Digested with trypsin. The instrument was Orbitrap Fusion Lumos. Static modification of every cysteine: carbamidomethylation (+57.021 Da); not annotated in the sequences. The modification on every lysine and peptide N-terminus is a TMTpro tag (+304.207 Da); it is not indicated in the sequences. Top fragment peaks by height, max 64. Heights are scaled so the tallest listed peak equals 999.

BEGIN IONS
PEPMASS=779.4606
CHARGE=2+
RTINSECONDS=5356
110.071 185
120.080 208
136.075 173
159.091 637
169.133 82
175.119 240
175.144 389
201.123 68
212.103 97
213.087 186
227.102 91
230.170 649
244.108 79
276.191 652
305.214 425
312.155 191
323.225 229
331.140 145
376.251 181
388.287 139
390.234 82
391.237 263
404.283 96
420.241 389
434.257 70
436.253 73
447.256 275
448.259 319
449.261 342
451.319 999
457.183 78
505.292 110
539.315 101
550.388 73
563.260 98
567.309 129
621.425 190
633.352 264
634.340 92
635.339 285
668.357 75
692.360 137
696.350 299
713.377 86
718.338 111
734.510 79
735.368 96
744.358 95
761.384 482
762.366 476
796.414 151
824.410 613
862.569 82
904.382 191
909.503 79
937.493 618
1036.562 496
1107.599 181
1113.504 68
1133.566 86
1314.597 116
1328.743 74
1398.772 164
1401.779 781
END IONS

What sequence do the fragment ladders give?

For the precursor at m/z 779.4606 in charge state 2+, the neutral mass is 1556.907 Da.

y ladder, starting at 19.018 for water plus a proton, read from the C-terminus:
y1 451.319: +432.301 = K(+304.21)
y3 621.425: +170.106 = a gap consistent with A + V, or G + L/I
y4 734.510: +113.085 = L/I
y5 862.569: +128.059 = Q
Subtracting the last y ion from MH+: 695.34 = unidentified residues

Series: b; read from: N-terminus; start: a proton (1.007):
b1 420.241: +419.234 = D with the terminal +304.21
b2 567.309: +147.068 = F
b3 696.350: +129.041 = E
b4 824.410: +128.060 = Q
b5 937.493: +113.083 = L/I
b6 1036.562: +99.069 = V
b7 1107.599: +71.037 = A
Last b -> MH+ - H2O (whole peptide): 432.30 = K(+304.21)

DFEQLVAK matches; calculated mass 1556.906 Da. The ladders do not distinguish L from I.

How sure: 99%
Identified fragments: 451.319 -> y1, 937.493 -> b5, 824.410 -> b4, 1036.562 -> b6, 305.214 -> cleaved tag, 420.241 -> b1, 696.350 -> b3, 120.080 -> F immonium, 621.425 -> y3, 1107.599 -> b7, 796.414 -> a4, 567.309 -> b2, 539.315 -> a2, 862.569 -> y5, 734.510 -> y4, 909.503 -> a5, 668.357 -> a3